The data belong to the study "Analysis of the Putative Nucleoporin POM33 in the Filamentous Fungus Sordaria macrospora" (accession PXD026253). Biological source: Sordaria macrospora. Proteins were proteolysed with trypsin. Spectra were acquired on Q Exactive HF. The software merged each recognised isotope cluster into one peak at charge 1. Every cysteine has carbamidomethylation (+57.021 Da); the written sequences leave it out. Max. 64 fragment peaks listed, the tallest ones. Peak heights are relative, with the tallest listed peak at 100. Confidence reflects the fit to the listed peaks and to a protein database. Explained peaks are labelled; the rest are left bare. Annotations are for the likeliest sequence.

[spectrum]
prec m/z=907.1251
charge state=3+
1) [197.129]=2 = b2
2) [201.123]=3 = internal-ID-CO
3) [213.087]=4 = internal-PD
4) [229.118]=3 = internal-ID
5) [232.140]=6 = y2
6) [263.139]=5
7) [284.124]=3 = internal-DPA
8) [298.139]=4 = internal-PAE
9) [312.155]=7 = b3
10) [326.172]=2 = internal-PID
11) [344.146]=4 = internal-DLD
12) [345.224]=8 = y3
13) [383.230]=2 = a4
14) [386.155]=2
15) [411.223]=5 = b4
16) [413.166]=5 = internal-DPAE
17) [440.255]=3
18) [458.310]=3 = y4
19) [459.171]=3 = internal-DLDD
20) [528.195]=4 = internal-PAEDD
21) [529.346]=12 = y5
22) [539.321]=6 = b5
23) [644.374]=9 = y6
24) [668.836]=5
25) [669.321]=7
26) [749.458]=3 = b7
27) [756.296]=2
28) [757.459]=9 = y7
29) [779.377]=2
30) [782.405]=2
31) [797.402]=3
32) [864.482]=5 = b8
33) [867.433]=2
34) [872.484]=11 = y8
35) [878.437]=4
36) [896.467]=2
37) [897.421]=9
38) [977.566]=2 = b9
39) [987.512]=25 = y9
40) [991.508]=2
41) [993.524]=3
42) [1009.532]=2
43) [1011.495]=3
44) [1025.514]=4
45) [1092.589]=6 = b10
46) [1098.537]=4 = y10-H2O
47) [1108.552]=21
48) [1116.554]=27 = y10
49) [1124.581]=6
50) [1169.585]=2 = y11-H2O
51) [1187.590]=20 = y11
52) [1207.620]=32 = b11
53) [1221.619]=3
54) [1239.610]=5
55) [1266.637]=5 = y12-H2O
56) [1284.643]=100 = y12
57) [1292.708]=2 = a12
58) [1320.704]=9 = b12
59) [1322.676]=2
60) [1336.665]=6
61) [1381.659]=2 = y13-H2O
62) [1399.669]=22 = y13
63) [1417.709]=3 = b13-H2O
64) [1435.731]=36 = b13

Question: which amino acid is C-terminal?
Residue: arginine (R).

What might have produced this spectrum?
VPDVKPIDLDDIDPAEDDLDAILGR
Posterior probability: 0.99

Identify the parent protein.
J domain-containing protein (SMACR_02255, A0A8S8ZEA3), residues 483 to 507.

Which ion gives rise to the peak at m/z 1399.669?
The peak at m/z 1399.669 belongs to y13, i.e. the last 13 residues (DPAEDDLDAILGR), charge 1+.

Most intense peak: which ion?
The ion observed at m/z 1284.643 is y12. It represents the last 12 residues (PAEDDLDAILGR), charge 1+.

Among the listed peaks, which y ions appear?
y2, y3, y4, y5, y6, y7, y8, y9, y10, y11, y12 and y13.